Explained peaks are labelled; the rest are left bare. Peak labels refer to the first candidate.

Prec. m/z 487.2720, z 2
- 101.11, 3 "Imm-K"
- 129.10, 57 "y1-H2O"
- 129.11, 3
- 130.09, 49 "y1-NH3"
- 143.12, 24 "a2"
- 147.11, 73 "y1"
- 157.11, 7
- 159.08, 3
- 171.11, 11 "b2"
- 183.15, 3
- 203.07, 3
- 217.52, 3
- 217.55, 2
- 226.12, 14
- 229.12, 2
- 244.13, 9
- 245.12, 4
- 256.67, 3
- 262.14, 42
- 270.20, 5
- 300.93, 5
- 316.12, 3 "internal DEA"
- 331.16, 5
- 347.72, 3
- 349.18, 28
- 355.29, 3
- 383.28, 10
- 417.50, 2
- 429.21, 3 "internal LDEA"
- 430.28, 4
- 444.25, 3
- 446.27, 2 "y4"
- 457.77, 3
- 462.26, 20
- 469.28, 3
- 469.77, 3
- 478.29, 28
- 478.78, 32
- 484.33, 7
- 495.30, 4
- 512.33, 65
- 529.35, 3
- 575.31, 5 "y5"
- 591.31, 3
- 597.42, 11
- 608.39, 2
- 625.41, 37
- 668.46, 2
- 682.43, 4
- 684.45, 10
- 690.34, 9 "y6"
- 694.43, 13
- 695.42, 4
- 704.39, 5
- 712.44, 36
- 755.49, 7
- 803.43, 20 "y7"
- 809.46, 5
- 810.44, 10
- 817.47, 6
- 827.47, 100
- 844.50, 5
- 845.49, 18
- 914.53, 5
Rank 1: AVLDEAVEK
Assignment confidence: 90%
Runners-up: DGLLEALDK (10%)
Mods: none
Elemental formula: C42H72N10O16
Monoisotopic mass: 972.5128 Da
Error: +17.1 ppm
Intensity explained: 29%
Bond coverage: 5 of 8
Neutral mass: 972.529 Da
Order taken from the database: A1-V2, A6-E8
Likely also present: RILELSDK (2+), giving y2 = 262.14 | b2 = 270.20 | y3 = 349.18 | b3 = 383.28 | y4 = 462.26 | b4 = 512.33 | y5 = 591.31 | b5 = 625.41 | y6 = 704.39 | b6 = 712.44 | y7 = 817.47 | b7 = 827.47

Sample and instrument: Conditions of this sample: material: bacterial cells; medium: meat simulation medium; time: exponential growth phase. Proteins were subjected to digestion with trypsin. Mass spectrometer Q Exactive HF-X, fragmentation HCD.